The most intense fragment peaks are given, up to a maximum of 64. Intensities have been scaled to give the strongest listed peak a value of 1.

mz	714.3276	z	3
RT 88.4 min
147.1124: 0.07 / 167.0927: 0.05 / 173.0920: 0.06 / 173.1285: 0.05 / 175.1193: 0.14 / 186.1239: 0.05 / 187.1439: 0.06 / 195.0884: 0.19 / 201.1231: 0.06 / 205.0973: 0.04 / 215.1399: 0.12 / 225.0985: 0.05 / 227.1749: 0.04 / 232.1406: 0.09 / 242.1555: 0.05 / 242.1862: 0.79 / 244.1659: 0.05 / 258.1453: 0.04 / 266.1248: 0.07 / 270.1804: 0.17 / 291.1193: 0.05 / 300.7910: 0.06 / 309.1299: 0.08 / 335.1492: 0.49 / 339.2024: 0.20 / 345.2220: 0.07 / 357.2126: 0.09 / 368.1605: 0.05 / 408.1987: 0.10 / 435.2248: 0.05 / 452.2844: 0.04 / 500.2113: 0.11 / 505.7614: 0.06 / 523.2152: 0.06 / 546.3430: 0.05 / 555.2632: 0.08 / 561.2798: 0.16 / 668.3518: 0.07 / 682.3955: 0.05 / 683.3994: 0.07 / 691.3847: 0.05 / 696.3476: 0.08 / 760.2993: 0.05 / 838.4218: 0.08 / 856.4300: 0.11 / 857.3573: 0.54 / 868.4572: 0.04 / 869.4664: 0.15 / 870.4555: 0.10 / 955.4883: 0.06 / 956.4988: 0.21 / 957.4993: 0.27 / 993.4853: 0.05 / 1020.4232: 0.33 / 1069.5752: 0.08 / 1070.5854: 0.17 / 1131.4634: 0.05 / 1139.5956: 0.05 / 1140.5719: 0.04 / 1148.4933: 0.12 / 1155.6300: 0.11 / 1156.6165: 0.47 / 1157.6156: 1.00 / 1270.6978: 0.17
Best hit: HGNVFLTSHQYPFYDC[Carbamidomethyl]R
Match probability: 99%
Chemical formula: C97H133N27O27S; Error: +1.2 ppm; Cleavages seen: 12 of 16; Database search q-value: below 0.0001; Source protein: Plexin-B2 (Plxnb2, A6K7K6); Location: 602-618; Taxon: Rattus norvegicus
Peaks accounted for:
147.1124: 0.07 unknown / 167.0927: 0.05 a2+ / 173.0920: 0.06 unknown / 173.1285: 0.05 unknown / 175.1193: 0.14 y1+ / 186.1239: 0.05 unknown / 187.1439: 0.06 unknown / 195.0884: 0.19 b2+ / 201.1231: 0.06 unknown / 205.0973: 0.04 unknown / 215.1399: 0.12 unknown / 225.0985: 0.05 unknown / 227.1749: 0.04 unknown / 232.1406: 0.09 unknown / 242.1555: 0.05 unknown / 242.1862: 0.79 unknown / 244.1659: 0.05 unknown / 258.1453: 0.04 unknown / 266.1248: 0.07 unknown / 270.1804: 0.17 unknown / 291.1193: 0.05 b3-H2O+ / 300.7910: 0.06 unknown / 309.1299: 0.08 b3+ / 335.1492: 0.49 y2+ / 339.2024: 0.20 unknown / 345.2220: 0.07 unknown / 357.2126: 0.09 unknown / 368.1605: 0.05 unknown / 408.1987: 0.10 b4+ / 435.2248: 0.05 unknown / 452.2844: 0.04 unknown / 500.2113: 0.11 unknown / 505.7614: 0.06 unknown / 523.2152: 0.06 int PFYD / 546.3430: 0.05 unknown / 555.2632: 0.08 b5+ / 561.2798: 0.16 b10++ / 668.3518: 0.07 b6+ / 682.3955: 0.05 unknown / 683.3994: 0.07 unknown / 691.3847: 0.05 unknown / 696.3476: 0.08 unknown / 760.2993: 0.05 y5+ / 838.4218: 0.08 b8-H2O+ / 856.4300: 0.11 b8+ / 857.3573: 0.54 y6+ / 868.4572: 0.04 unknown / 869.4664: 0.15 unknown / 870.4555: 0.10 unknown / 955.4883: 0.06 unknown / 956.4988: 0.21 unknown / 957.4993: 0.27 unknown / 993.4853: 0.05 b9+ / 1020.4232: 0.33 y7+ / 1069.5752: 0.08 unknown / 1070.5854: 0.17 unknown / 1131.4634: 0.05 y8-NH3+ / 1139.5956: 0.05 unknown / 1140.5719: 0.04 unknown / 1148.4933: 0.12 y8+ / 1155.6300: 0.11 unknown / 1156.6165: 0.47 unknown / 1157.6156: 1.00 unknown / 1270.6978: 0.17 unknown

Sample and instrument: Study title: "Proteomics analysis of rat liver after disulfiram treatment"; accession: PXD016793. The sample was obtained from Rattus norvegicus. The proteins had been digested by trypsin. For these measurements the instrument was Q Exactive and fragmentation was done by HCD.